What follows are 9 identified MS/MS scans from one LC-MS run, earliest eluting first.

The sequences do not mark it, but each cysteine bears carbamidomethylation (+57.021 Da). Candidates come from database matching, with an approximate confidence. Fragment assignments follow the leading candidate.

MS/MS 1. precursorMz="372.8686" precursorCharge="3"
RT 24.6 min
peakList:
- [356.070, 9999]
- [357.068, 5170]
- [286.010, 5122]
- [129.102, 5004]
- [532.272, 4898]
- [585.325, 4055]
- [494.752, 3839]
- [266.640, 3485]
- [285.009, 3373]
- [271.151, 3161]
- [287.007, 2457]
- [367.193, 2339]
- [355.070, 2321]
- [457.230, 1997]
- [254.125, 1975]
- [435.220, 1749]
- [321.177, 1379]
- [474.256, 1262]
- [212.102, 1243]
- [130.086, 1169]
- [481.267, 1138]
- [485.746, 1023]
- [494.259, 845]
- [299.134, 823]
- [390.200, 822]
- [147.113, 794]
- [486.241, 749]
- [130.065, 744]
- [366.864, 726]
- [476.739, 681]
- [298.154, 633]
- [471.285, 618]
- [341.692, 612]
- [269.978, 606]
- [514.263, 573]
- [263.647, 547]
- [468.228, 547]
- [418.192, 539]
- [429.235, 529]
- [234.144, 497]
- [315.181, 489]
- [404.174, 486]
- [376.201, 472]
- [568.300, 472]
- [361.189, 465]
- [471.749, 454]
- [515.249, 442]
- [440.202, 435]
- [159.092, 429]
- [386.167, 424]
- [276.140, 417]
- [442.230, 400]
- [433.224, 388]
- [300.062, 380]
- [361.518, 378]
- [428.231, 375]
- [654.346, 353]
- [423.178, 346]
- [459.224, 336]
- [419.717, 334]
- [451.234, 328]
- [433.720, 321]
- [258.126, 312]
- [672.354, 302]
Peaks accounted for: y1 (147.113), y2 (234.144), y3 (321.177), y4 (435.220), y5 (532.272), y5++ (266.640), b2 (271.151), b3 (457.230), b4 (585.325), b5++ (341.692), b7++ (442.230), b8++ (485.746), y1-H2O (129.102), y1-NH3 (130.086), y4-NH3 (418.192), y5-H2O (514.263), y5-NH3 (515.249), y5-NH3++ (258.126), b2-NH3 (254.125), b3-NH3 (440.202), b4-NH3 (568.300), b6-NH3++ (390.200), b7-H2O++ (433.224), b7-NH3++ (433.720), b8-H2O++ (476.739), a3 (429.235), precursor-H2O+++ (366.864), precursor-NH3+++ (367.193), internal-PN (212.102), internal-PNS (299.134), internal-WK (315.181), internal-PNSS (386.167), internal-RWK (471.285), W immonium (159.092)
Possible sequences:
#1 NRWKPNSSK (confidence 0.99)
Molecular formula: C48H77N17O14 | Theoretical neutral mass: 1115.5836 Da

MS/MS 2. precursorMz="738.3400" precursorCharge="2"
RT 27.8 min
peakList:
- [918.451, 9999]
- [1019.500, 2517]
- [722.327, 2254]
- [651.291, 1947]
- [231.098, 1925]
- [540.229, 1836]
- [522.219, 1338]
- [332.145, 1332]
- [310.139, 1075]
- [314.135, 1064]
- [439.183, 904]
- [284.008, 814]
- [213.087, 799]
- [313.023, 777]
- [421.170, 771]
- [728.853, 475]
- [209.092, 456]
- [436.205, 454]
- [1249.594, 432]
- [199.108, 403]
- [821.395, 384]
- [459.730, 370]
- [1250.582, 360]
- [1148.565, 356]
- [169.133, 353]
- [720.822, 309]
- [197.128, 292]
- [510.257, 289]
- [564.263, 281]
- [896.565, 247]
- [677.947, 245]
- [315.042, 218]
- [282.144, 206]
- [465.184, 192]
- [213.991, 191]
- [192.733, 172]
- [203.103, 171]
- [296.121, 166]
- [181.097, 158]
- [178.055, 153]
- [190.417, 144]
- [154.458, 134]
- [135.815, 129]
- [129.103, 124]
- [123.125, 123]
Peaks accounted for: y4 (436.205), y5 (564.263), y6 (651.291), y7 (722.327), y8 (821.395), y9 (918.451), y9++ (459.730), y10 (1019.500), y10++ (510.257), y11 (1148.565), y12 (1249.594), y1-H2O (129.103), y3-NH3 (332.145), b2-H2O (209.092), b3-H2O (310.139), b4-H2O (439.183), b5-H2O (540.229), a2 (199.108), internal-PV-CO (169.133), internal-PV (197.128), internal-TE-CO (203.103), internal-TE-H2O (213.087), internal-TE (231.098)
Possible sequences:
#1 Q[Deamidated]PTETPVASQSSDK (confidence 0.85)
Molecular formula: C60H98N16O27 | Theoretical neutral mass: 1474.6787 Da

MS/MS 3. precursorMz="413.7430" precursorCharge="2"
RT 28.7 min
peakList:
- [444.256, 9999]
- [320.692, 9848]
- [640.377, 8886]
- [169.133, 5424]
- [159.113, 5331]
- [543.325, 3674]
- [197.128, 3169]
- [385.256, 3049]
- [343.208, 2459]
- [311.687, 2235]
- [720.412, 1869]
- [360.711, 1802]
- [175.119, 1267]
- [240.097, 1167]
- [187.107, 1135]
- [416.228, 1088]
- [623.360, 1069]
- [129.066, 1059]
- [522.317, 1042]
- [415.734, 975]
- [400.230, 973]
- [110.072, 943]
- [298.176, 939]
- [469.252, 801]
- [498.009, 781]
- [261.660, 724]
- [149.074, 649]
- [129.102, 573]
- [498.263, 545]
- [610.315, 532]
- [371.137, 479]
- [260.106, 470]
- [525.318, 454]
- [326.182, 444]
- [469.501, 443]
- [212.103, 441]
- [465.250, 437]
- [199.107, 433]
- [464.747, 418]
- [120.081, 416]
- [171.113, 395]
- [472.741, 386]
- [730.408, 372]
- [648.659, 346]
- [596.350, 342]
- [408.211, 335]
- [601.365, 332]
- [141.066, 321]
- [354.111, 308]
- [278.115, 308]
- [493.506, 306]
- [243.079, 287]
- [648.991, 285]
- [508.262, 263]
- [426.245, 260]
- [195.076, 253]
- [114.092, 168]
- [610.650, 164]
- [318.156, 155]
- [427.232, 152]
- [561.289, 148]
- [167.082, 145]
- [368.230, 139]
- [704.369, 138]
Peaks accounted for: y1 (175.119), y3 (343.208), y4 (444.256), y5 (543.325), y6 (640.377), y6++ (320.692), b2 (187.107), y3-NH3 (326.182), y4-H2O (426.245), y4-NH3 (427.232), y5-H2O (525.318), y6-H2O++ (311.687), a2 (159.113), internal-VP-CO (169.133), internal-TP-CO (171.113), internal-VP (197.128), internal-TP (199.107), internal-PVT (298.176)
Possible sequences:
#1 SVPVTPAR (confidence 0.99)
Molecular formula: C36H63N11O11 | Theoretical neutral mass: 825.4709 Da

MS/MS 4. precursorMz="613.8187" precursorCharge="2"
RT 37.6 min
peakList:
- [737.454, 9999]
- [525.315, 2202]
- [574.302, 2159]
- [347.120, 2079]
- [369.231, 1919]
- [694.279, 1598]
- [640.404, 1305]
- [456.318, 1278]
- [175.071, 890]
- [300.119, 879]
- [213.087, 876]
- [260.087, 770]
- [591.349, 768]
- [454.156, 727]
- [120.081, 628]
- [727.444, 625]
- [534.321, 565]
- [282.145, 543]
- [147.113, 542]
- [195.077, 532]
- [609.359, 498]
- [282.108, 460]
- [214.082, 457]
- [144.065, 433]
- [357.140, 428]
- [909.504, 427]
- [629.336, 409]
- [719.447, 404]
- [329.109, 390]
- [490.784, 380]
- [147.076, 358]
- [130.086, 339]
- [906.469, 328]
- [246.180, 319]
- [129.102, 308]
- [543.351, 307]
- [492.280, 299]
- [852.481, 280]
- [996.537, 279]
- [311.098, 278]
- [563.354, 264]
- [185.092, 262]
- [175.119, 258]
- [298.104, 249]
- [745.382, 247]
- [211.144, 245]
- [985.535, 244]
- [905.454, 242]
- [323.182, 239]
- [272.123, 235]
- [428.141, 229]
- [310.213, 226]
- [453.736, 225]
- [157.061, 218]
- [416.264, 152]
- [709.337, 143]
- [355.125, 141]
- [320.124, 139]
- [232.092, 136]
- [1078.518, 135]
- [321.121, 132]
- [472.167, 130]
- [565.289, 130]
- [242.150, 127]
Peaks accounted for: y1 (147.113), y2 (246.180), y4 (456.318), y5 (543.351), y6 (640.404), y7 (737.454), y7++ (369.231), y8 (852.481), y9 (909.504), y10 (996.537), b1 (144.065), y1-H2O (129.102), y1-NH3 (130.086), y7-H2O (719.447), b2-H2O (213.087), b3-H2O (300.119), b4-H2O (357.140), b5-H2O (472.167), internal-SS-CO (147.076), internal-SS-H2O (157.061), internal-SS (175.071), internal-PS (185.092), internal-PL (211.144), internal-SSG-H2O (214.082), internal-SSG (232.092), internal-SGD (260.087), internal-PPS (282.145), internal-PLV (310.213), internal-SSGD (347.120), internal-PPSPL (492.280), internal-PPSPLV (591.349)
Possible sequences:
#1 [Acetyl]-TSSGDPPSPLVK (confidence 0.99)
Molecular formula: C53H87N13O20 | Theoretical neutral mass: 1225.6190 Da

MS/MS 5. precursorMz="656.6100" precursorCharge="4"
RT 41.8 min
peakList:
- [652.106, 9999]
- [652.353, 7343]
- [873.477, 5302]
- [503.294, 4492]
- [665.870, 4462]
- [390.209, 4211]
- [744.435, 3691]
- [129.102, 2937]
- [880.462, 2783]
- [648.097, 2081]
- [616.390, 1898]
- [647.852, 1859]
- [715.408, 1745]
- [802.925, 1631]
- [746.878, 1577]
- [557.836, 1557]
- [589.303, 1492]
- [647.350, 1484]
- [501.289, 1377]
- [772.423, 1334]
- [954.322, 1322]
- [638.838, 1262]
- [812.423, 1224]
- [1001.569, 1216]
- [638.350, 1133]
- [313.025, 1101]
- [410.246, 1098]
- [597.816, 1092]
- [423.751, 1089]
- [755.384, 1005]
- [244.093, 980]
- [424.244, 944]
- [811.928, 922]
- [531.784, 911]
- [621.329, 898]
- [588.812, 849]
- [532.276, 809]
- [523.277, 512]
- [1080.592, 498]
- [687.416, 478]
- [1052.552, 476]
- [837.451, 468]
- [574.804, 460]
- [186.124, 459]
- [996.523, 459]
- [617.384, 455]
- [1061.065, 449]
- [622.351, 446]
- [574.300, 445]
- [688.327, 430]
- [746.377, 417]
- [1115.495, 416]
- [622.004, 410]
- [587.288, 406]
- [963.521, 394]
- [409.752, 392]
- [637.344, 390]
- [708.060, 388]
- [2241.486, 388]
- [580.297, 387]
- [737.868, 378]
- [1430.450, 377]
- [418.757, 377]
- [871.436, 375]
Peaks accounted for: y4 (390.209), y5 (503.294), y7 (687.416), y8 (744.435), y9 (873.477), y10 (1001.569), y10++ (501.289), y11++ (557.836), y12++ (622.351), y13++ (665.870), y14++ (715.408), y15++ (772.423), y17++ (880.462), b10 (1080.592), b11++ (597.816), b12++ (647.350), b14++ (755.384), b15++ (811.928), b20++ (1061.065), b6-NH3 (637.344), b8-H2O++ (423.751), b8-NH3++ (424.244), b10-H2O++ (531.784), b10-NH3++ (532.276), b11-H2O++ (588.812), b11-NH3++ (589.303), b12-H2O++ (638.350), b12-NH3++ (638.838), b14-H2O++ (746.377), b14-NH3++ (746.878), b15-H2O++ (802.925), b20-NH3++ (1052.552), precursor-H2O++++ (652.106), precursor-NH3++++ (652.353), internal-GK (186.124), internal-EN (244.093), b12++ iso1 (647.852), b15++ iso1 (812.423)
Possible sequences:
#1 QGKRPSPLSENVSELKEGAILGTGR (confidence 0.99)
Molecular formula: C111H191N35O38 | Theoretical neutral mass: 2622.4089 Da

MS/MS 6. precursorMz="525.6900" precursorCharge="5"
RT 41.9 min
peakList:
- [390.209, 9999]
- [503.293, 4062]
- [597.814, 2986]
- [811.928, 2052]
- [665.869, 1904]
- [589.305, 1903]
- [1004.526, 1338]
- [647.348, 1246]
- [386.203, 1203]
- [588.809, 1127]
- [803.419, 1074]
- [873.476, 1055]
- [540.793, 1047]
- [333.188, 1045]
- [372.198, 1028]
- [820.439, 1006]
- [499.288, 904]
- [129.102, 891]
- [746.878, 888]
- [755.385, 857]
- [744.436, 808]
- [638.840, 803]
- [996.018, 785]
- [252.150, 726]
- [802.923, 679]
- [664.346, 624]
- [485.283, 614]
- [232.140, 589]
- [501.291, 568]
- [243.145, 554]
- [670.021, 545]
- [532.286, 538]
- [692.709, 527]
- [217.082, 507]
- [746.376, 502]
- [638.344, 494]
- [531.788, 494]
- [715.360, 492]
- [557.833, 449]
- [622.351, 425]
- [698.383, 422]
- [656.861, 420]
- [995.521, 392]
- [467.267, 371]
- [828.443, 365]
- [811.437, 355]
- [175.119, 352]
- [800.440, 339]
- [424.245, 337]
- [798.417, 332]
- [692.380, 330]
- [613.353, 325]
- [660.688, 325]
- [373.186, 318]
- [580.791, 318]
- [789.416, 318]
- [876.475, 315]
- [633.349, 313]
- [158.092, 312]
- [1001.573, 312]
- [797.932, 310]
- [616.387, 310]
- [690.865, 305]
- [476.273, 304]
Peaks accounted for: y1 (175.119), y2 (232.140), y3 (333.188), y4 (390.209), y5 (503.293), y5++ (252.150), y8 (744.436), y9 (873.476), y10 (1001.573), y10++ (501.291), y11++ (557.833), y12++ (622.351), y13++ (665.869), b9++ (476.273), b10++ (540.793), b11++ (597.814), b12++ (647.348), b13++ (690.865), b14++ (755.385), b15++ (811.928), b19++ (1004.526), b19+++ (670.021), y4-H2O (372.198), y4-NH3 (373.186), y5-H2O (485.283), y5-H2O++ (243.145), y12-H2O++ (613.353), y13-H2O++ (656.861), b8-NH3++ (424.245), b9-H2O++ (467.267), b10-H2O++ (531.788), b11-H2O++ (588.809), b11-NH3++ (589.305), b12-H2O++ (638.344), b12-NH3++ (638.840), b14-H2O++ (746.376), b14-NH3++ (746.878), b15-H2O++ (802.923), b15-NH3++ (803.419), b19-H2O++ (995.521), b19-NH3++ (996.018), a2 (158.092), internal-SE (217.082), internal-KEGA (386.203), b10-H2O++ iso1 (532.286)
Possible sequences:
#1 QGKRPSPLSENVSELKEGAILGTGR with an M+1 precursor (confidence 0.90)
Molecular formula: C111H191N35O38 | Theoretical neutral mass: 2622.4089 Da

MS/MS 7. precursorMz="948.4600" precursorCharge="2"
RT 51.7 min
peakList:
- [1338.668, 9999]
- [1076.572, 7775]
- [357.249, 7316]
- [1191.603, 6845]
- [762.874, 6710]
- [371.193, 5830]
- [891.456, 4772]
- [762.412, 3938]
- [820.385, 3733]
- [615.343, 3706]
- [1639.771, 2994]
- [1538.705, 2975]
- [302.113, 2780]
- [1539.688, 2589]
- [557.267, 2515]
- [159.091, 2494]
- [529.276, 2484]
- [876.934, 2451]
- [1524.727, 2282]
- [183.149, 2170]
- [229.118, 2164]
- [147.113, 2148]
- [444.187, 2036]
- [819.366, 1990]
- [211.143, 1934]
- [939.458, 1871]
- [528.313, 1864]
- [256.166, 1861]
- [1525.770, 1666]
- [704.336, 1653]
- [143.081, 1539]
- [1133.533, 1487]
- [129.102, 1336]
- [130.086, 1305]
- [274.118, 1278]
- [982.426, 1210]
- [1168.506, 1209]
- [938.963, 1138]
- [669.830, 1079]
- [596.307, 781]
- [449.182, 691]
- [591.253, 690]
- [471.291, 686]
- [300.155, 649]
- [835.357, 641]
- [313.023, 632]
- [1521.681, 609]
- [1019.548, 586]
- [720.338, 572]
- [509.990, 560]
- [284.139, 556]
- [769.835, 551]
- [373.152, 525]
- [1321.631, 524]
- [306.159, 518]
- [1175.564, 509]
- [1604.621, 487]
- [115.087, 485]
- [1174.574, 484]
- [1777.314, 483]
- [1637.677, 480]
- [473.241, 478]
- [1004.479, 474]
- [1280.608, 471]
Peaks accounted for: y1 (147.113), y3 (357.249), y4 (471.291), y5 (528.313), y6 (615.343), y7 (762.412), y8 (891.456), y9 (1019.548), y10 (1076.572), y11 (1191.603), y11++ (596.307), y12 (1338.668), y12++ (669.830), y13 (1524.727), y13++ (762.874), y14 (1639.771), y14++ (820.385), y15++ (876.934), b2 (143.081), b3 (256.166), b4 (371.193), b5 (557.267), b6 (704.336), b7 (819.366), b9 (1004.479), b10 (1133.533), b11 (1280.608), b14 (1538.705), b14++ (769.835), y1-H2O (129.102), y1-NH3 (130.086), y11-NH3 (1174.574), y12-NH3 (1321.631), b14-NH3 (1521.681), a2 (115.087), a5 (529.276), precursor-H2O++ (938.963), precursor-NH3++ (939.458), internal-PI-CO (183.149), internal-PI (211.143), internal-ID (229.118), internal-DW-CO (274.118), internal-AID (300.155), internal-DW (302.113), internal-DWF (449.182), W immonium (159.091)
Possible sequences:
#1 AAIDWFDGKEFSGNPIK with an M+1 precursor (confidence 0.90)
Molecular formula: C88H127N21O26 | Theoretical neutral mass: 1893.9261 Da

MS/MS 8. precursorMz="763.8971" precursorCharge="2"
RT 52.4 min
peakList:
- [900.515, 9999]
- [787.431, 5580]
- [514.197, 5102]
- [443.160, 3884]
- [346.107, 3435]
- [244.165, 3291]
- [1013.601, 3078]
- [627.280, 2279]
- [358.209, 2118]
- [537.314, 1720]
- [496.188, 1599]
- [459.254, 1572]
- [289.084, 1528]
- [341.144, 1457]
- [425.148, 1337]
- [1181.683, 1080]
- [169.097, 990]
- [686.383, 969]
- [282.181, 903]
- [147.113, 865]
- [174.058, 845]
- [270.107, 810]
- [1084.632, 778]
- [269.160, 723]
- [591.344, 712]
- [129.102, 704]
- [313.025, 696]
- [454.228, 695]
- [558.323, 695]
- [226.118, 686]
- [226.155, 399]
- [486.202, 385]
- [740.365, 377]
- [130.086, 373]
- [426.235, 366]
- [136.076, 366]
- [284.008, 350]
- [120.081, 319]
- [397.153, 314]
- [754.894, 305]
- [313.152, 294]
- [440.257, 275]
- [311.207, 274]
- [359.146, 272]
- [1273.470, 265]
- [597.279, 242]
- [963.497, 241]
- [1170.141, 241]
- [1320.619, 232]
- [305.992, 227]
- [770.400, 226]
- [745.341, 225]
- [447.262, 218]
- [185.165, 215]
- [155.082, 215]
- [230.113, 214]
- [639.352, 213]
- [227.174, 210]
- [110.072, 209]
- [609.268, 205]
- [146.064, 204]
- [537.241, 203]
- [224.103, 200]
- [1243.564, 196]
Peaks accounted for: y1 (147.113), y2 (244.165), y3 (358.209), y4 (459.254), y5 (558.323), y6 (686.383), y7 (787.431), y8 (900.515), y9 (1013.601), y10 (1084.632), y11 (1181.683), y11++ (591.344), b1 (174.058), b2 (289.084), b3 (346.107), b4 (443.160), b5 (514.197), b6 (627.280), b7 (740.365), y1-H2O (129.102), y1-NH3 (130.086), y2-H2O (226.155), y7-NH3 (770.400), b4-H2O (425.148), b5-H2O (496.188), b6-H2O (609.268), a1 (146.064), a5 (486.202), precursor-H2O++ (754.894), internal-GP (155.082), internal-PA (169.097), internal-GPA (226.118), internal-II (227.174), internal-TQ (230.113), internal-DGP (270.107), internal-PAI (282.181), internal-TNP (313.152), internal-DGPA (341.144)
Possible sequences:
#1 [Acetyl]-MDGPAIITQVTNPK (confidence 0.99)
Molecular formula: C66H111N17O22S | Theoretical neutral mass: 1525.7810 Da

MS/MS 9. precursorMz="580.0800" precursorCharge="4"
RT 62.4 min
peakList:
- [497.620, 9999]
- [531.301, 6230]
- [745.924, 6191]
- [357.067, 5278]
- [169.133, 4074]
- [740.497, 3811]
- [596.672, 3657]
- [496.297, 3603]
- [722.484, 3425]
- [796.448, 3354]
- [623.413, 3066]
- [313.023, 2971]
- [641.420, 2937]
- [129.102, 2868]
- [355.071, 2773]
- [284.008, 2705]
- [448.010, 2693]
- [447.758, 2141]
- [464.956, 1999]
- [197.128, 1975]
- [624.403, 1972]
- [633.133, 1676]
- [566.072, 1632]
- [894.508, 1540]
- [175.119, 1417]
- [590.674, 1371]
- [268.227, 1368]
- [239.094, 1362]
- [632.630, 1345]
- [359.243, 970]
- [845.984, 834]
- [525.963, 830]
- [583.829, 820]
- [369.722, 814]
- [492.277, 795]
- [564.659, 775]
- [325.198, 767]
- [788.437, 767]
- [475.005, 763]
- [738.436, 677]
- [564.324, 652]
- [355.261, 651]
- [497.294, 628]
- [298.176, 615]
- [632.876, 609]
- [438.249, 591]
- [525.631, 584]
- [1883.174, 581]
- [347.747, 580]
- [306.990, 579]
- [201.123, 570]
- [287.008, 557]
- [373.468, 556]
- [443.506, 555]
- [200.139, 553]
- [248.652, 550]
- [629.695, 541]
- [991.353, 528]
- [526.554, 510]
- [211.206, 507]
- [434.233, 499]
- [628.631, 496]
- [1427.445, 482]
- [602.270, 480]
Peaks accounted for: y1 (175.119), y3 (359.243), y4 (496.297), y4++ (248.652), y6 (738.436), y6++ (369.722), y7++ (438.249), y10++ (583.829), y13++ (745.924), y13+++ (497.620), y14++ (796.448), y14+++ (531.301), y15++ (845.984), y15+++ (564.324), y16++ (894.508), y16+++ (596.672), y17+++ (629.695), internal-PVT (298.176), internal-PAR (325.198), y15+++ iso1 (564.659)
Possible sequences:
#1 GSAKSVPVTPARPPPHNKHLAR (confidence 0.99)
Molecular formula: C102H169N35O27 | Theoretical neutral mass: 2316.2927 Da

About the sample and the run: The material is from Homo sapiens. Digestion: trypsin. Frag. method: HCD.